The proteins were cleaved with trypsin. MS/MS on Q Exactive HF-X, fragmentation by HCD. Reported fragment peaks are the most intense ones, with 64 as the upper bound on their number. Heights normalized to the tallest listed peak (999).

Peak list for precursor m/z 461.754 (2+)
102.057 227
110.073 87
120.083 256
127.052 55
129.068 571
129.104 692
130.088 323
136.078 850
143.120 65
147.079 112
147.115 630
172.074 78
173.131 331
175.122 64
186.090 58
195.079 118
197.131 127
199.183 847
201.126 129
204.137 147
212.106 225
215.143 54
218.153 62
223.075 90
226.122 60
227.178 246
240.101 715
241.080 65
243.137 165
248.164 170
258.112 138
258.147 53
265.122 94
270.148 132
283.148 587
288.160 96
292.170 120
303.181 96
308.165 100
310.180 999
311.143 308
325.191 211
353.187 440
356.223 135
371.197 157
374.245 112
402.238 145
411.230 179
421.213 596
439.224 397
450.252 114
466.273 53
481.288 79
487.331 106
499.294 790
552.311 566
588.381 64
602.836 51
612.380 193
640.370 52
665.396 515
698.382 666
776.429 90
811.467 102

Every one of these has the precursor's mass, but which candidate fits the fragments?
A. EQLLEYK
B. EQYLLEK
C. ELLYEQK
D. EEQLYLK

It is A, EQLLEYK. b and y ions that find a matching peak: 7 for A, 3 for B, 3 for C and 1 for D.

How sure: 0.99
Peaks accounted for: a1 at 102.057, y1-H2O at 129.104, y1-NH3 at 130.088, immonium Y at 136.078, y1 at 147.115, int. LL-CO at 199.183, int. LE-CO at 215.143, int. LL at 227.178, b2-H2O at 240.101, int. LE at 243.137, b2 at 258.112, y2-H2O at 292.170, y2 at 310.180, b3-H2O at 353.187, int. LLE at 356.223, b3 at 371.197, y3-H2O at 421.213, y3 at 439.224, b4-H2O at 466.273, y4 at 552.311, y5 at 665.396, y6-NH3 at 776.429